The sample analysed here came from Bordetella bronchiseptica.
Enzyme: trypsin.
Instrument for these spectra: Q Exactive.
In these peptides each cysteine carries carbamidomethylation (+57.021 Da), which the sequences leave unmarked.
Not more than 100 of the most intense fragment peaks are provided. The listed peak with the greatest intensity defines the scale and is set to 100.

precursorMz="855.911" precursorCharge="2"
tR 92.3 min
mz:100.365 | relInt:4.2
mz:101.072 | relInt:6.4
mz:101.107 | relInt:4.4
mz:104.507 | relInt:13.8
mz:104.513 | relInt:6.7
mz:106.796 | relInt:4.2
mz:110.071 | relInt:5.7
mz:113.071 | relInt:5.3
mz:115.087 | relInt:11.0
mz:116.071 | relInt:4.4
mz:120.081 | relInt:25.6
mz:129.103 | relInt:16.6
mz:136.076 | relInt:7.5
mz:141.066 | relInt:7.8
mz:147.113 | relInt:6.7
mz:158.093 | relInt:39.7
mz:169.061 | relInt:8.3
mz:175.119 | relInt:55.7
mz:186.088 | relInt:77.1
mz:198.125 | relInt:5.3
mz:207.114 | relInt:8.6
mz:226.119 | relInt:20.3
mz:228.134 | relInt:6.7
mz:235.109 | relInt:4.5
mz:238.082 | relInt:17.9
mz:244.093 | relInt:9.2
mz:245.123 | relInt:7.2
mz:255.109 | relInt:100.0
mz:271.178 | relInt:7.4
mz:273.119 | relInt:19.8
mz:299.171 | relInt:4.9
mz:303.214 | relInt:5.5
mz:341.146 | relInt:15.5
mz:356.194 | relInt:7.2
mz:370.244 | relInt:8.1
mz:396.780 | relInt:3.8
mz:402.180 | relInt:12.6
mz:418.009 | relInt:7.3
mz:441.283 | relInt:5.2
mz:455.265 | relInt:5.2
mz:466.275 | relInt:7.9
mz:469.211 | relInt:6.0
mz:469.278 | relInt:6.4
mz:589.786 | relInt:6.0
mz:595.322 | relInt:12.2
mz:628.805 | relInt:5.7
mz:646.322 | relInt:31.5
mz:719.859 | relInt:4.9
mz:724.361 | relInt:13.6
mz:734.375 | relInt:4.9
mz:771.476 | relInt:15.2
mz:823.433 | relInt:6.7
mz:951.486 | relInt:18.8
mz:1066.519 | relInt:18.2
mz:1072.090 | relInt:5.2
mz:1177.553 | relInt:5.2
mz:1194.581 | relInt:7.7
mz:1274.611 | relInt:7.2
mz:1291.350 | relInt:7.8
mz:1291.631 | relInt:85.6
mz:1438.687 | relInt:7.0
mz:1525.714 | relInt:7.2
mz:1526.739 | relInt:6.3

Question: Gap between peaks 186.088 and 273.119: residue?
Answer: Between the peaks lies a gap of 87.031, matching serine (S), for which the residue mass is 87.032.

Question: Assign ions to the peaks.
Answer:
| m/z | ion |
|---|---|
| 175.119 | y1 +R |
| 303.214 | y2 +K |
| 466.275 | y3 +Y |
| 595.322 | y4 +E |
| 724.361 | y5 +E |
| 823.433 | y6 +V |
| 951.486 | y7 +Q |
| 1066.519 | y8 +D |
| 1194.581 | y9 +Q |
| 1291.631 | y10 +P |
| 646.322 | y10^2+ |
| 1438.687 | y11 +F |
| 719.859 | y11^2+ |
| 1525.714 | y12 +S |
| 186.088 | b2 +NA |
| 273.119 | b3 +S |
| 1177.553 | y9-17 |
| 1274.611 | y10-17 |
| 169.061 | b2-17 |
| 255.109 | b3-18 |
| 402.180 | b4-18 |
| 158.093 | a2 |
| 245.123 | a3 |
| 198.125 | int PQ-28 |
| 207.114 | int SF-28 |
| 226.119 | int PQ |
| 228.134 | int QV |
| 235.109 | int SF |
| 244.093 | int QD |
| 341.146 | int PQD |
| 101.072 | imm. Q |
| 101.107 | imm. K |
| 120.081 | imm. F |
| 136.076 | imm. Y |

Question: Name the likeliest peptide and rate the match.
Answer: {"NASFPQDQVEEYKR": "99%"}

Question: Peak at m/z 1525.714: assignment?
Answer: The ion observed at m/z 1525.714 is y12. It represents the last 12 residues (SFPQDQVEEYKR), charge 1+.

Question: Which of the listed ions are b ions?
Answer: b2 and b3.

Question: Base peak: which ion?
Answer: That peak, m/z 255.109, is b3-18: the first 3 residues (NAS), charge 1+ after loss of water.

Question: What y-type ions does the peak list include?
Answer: y1, y2, y3, y4, y5, y6, y7, y8, y9, y10, y11 and y12.